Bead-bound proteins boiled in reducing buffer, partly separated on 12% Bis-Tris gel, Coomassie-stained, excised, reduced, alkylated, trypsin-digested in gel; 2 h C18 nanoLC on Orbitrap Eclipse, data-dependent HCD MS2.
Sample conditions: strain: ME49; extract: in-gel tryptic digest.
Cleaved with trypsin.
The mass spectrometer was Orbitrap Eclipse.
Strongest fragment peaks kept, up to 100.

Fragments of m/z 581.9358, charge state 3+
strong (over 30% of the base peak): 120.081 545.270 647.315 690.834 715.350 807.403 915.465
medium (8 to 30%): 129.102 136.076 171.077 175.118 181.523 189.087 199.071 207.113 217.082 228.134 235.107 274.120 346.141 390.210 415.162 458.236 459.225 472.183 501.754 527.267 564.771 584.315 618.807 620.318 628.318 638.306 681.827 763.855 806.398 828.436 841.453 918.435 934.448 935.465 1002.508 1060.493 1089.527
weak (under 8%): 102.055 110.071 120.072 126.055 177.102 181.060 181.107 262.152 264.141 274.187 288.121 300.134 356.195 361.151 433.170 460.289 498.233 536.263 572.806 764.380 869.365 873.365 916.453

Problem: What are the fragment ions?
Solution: 175.118: y1 | 262.152: y2 | 390.210: y3 | 527.267: y4 | 264.141: y4²⁺ | 628.318: y5 | 715.350: y6 | 828.436: y7 | 915.465: y8 | 458.236: y8²⁺ | 1002.508: y9 | 501.754: y9²⁺ | 1089.527: y10 | 545.270: y10²⁺ | 618.807: y11²⁺ | 647.315: y12²⁺ | 690.834: y13²⁺ | 217.082: b2 | 536.263: y10-H2O²⁺ | 638.306: y12-H2O²⁺ | 681.827: y13-H2O²⁺ | 199.071: b2-H2O | 346.141: b3-H2O | 433.170: b4-H2O | 102.055: a1 | 189.087: a2 | 207.113: internal SF-CO | 235.107: internal SF | 110.071: Imm-H | 120.081: Imm-F

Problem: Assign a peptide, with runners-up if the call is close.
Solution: ESFSGFSSSLSTHQSR
Confidence: 99%
Probably mixed in: LNQWC(cam)SVVR (2+, m/z 581.29): 228.134: b2 | 274.187: y2 | 356.195: b3 | 460.289: y4 | 620.318: y5 | 806.398: y6